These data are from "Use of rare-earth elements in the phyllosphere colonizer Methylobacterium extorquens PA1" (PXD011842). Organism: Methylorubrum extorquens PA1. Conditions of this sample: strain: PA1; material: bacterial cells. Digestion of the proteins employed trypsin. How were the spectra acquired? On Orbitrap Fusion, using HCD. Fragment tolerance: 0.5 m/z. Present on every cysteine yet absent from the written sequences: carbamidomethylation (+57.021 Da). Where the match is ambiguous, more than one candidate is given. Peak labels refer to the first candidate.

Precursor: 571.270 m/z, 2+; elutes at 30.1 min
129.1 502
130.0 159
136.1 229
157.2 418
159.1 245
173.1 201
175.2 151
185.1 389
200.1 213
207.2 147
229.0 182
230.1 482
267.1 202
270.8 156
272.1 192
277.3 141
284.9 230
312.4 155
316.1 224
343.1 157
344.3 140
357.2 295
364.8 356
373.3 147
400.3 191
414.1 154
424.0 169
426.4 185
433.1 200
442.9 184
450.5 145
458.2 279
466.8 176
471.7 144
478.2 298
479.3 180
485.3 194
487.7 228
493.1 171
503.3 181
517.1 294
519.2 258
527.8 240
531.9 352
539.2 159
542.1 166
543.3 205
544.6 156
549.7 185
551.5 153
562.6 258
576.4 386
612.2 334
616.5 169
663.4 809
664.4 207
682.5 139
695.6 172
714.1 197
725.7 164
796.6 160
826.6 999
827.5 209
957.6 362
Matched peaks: {"175.2": "y(1)", "519.2": "y(5)", "576.4": "y(6)", "663.4": "y(7)", "826.6": "y(8)", "957.6": "y(9)", "527.8": "y(10)^2", "185.1": "b(2)", "316.1": "b(3)", "157.2": "a(2)", "562.6": "precursor-H2O^2", "136.1": "Imm-Y", "664.4": "y(7) iso1", "827.5": "y(8) iso1"}
Putative IDs:
- SPMYSGGISSR, 99%
Mods: none; Formula: C47H76N14O17S; Matched intensity: 33%; Observed mass: 1140.525 Da